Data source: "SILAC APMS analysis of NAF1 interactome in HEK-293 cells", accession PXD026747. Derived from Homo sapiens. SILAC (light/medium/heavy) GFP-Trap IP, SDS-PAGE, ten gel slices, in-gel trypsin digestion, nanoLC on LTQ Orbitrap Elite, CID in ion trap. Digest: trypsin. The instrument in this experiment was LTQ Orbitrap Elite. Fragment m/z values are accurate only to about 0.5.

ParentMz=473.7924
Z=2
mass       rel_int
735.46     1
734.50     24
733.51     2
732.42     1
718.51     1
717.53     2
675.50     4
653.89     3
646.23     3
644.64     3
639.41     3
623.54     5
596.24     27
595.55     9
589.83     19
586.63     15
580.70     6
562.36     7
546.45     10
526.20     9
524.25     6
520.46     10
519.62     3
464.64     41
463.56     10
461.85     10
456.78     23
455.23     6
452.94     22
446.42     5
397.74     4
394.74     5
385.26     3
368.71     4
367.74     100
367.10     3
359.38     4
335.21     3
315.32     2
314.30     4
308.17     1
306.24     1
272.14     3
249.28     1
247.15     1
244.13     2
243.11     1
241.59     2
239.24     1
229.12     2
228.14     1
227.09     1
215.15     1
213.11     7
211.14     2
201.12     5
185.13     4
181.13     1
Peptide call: SALIVQGPR[Label:13C(6)] [75%]
Observed mass: 945.570 Da
Fragment assignments: 272.14 b3 | 335.21 y3 | 367.10 b4-H2O | 385.26 b4 | 394.74 y7++ | 463.56 y4 | 464.64 precursor-H2O++ | 562.36 y5 | 675.50 y6